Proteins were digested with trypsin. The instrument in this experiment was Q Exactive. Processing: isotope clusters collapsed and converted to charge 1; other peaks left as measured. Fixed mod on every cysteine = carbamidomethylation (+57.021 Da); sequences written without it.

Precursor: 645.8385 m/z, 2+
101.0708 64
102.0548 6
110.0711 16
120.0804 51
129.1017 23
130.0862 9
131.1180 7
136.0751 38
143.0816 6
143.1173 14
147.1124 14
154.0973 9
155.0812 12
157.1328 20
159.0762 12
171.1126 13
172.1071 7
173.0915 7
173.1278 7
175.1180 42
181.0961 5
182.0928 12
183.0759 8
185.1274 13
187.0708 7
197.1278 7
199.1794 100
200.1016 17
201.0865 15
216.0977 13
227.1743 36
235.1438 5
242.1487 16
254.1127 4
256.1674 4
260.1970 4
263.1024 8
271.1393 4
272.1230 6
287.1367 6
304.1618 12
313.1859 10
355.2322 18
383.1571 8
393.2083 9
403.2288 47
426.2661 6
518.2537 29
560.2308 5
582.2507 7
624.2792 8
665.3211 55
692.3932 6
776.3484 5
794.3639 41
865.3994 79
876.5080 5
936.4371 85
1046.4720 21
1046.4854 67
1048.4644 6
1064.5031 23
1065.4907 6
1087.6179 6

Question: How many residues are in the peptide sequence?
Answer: It has 11 residues.

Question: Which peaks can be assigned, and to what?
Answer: 101.0708 [immonium Q], 102.0548 [immonium E], 120.0804 [immonium F], 143.0816 [internal AA], 172.1071 [internal QA-CO], 173.0915 [internal AE-CO], 175.1180 [y1], 183.0759 [internal AE-H2O], 199.1794 [a2], 200.1016 [internal QA], 201.0865 [internal AE], 227.1743 [b2], 242.1487 [internal LQ], 254.1127 [internal AAE-H2O], 263.1024 [internal FD], 271.1393 [internal QAA], 272.1230 [internal AAE], 287.1367 [y2-NH3], 304.1618 [y2], 313.1859 [internal LQA], 355.2322 [b3], 403.2288 [y3], 426.2661 [b4], 518.2537 [y4], 665.3211 [y5], 776.3484 [y6-H2O], 794.3639 [y6], 865.3994 [y7], 936.4371 [y8], 1046.4854 [y9-H2O], 1064.5031 [y9]

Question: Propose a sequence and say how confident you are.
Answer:
* LLQAAEFDVER	0.99

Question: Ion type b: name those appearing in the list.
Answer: b2, b3 and b4.

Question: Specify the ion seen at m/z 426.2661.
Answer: That's b4 at m/z 426.2661, in other words the first 4 residues (LLQA), charge 1+.